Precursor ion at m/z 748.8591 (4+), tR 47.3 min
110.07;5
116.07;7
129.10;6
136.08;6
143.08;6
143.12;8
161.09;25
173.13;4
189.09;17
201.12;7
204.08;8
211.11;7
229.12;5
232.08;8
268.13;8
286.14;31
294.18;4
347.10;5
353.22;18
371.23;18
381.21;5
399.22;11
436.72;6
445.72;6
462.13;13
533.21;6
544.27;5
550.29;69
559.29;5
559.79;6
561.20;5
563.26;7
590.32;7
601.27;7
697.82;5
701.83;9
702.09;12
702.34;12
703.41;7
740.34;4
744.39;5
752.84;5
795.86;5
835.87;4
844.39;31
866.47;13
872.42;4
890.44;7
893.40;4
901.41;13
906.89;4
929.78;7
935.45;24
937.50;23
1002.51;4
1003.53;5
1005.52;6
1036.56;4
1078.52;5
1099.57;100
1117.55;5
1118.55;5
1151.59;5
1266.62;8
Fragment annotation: 110.07 = H immonium, 129.10 = y1-H2O, 136.08 = Y immonium, 161.09 = a2, 189.09 = b2, 268.13 = b3-H2O, 286.14 = b3, 294.18 = y2, 544.27 = y4, 563.26 = y14^3, 601.27 = y15^3, 701.83 = y24^4, 702.09 = y24^4 13C, 702.34 = y24^4 13C2, 795.86 = y13^2, 835.87 = y14-NH3^2, 844.39 = y14^2, 901.41 = y15^2, 935.45 = y24^3, 1005.52 = y8, 1078.52 = b10
Interpretation: TSPGDRVTYTINPSSHC[+57.0215]NPNHLSYFK
Match probability: 0.90
Modified residues: carbamidomethylation on C17 | Molecular formula: C130H194N38O42S | Calculated monoisotopic mass: 2991.3934 Da | Precursor error: +4.7 ppm | Bonds covered: 9 of 25 | Protein's organism: Homo sapiens | Observed mass: 2991.407 Da

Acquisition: The sample was taken from Homo sapiens. Recorded for this sample: extract: whole proteome; method: triplex SILAC (light/medium/heavy), basic reversed-phase fractionation, Q Exactive; silac mix: light DMSO, medium lenalidomide 1 uM, heavy lenalidomide 10 uM; fraction: 12. The proteins had been digested by trypsin. Fragmentation was carried out by HCD.